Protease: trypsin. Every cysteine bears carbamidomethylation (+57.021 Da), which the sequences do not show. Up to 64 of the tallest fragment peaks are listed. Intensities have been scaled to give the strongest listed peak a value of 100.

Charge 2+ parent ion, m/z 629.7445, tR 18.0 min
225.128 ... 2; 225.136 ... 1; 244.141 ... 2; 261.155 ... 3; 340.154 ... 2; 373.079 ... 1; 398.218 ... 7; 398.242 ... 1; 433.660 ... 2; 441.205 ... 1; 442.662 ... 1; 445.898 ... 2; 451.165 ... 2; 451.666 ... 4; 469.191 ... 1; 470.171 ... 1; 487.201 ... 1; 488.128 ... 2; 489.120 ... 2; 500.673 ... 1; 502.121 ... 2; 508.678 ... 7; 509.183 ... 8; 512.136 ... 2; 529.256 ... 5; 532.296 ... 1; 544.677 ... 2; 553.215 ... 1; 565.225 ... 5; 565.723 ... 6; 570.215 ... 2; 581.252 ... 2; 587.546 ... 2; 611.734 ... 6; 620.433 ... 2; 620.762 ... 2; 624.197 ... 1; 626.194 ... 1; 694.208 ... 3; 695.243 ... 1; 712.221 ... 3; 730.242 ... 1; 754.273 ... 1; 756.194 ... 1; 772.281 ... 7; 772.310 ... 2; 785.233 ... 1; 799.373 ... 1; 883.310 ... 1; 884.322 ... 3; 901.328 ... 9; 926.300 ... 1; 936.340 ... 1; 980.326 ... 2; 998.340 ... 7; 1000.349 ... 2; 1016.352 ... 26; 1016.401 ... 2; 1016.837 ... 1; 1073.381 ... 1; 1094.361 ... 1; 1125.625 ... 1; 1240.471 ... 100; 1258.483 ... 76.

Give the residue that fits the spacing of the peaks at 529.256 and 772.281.
The difference is 243.025, which corresponds to tyrosine (Y) with phosphorylation, residue mass 243.030.

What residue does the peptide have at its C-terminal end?
K = lysine.

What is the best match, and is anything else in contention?
ELDEY[Phospho]MHGGK
Confidence in the match: almost certain
Also possible: nothing close

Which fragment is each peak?
parent (1258.483); y8 (1016.352); y7 (901.328); y8 2+ iso1 (509.183); y6 (772.281); y8 2+ (508.678); y4 (398.218); b7 (998.340); y9 2+ iso1 (565.723); y5 (529.256); y9 2+ (565.225); b5-H2O (712.221); y3 (261.155); int Y[Phospho]MH (512.136); b7-H2O (980.326); b3-H2O (340.154); b2-H2O (225.128); y7 2+ (451.165); b5 (730.242); y7-NH3 2+ (442.662); b4 (487.201); y7-H2O (883.310); b9-H2O (1094.361); b4-H2O (469.191)